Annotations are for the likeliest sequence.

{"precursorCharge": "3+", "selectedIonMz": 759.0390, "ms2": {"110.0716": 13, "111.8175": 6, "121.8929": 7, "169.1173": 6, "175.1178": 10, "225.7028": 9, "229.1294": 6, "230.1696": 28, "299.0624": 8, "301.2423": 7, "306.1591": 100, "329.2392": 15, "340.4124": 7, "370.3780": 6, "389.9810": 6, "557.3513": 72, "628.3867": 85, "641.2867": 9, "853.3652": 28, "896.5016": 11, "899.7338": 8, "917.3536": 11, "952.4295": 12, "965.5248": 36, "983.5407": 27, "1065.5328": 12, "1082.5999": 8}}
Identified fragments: 175.12 = y1 +R | 306.16 = y2 +M | 329.24 = b1 +[TMT6plex]-V | 557.35 = b3 +LD | 628.39 = b4 +A | 896.50 = b8 | 983.54 = b9 +S | 1082.60 = b10 +V | 641.29 = y5-CH4SO | 917.35 = y7-CH4SO | 965.52 = b9-H2O | 301.24 = a1 | 110.07 = immonium H | 230.17 = whole tag
Peptide matches:
1) [TMT6plex]-VLDAPGGGSVLVM[Oxidation]EHM[Oxidation]DMR (confidence 0.90)
Elemental formula: C92[13C]4H160N25[15N]O31S3; Calculated mass: 2274.1010 Da; Precursor mass error: -2.5 ppm; Intensity explained: 78%; Cleavages seen: 8 of 18; Protein match: Ketosamine-3-kinase (FN3KRP, Q9HA64); Residues: 76-94; Taxon: Homo sapiens; Order not fixed by the main ion series: L2-D3, P5-G8, L11-D17

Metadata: Species sampled: Homo sapiens. Sample details: material: lysate mix of HEK293, K-562, HepG2 cells and placenta; method: kinobeads pull-down, TMT labelled. Peptides were generated by digestion with trypsin.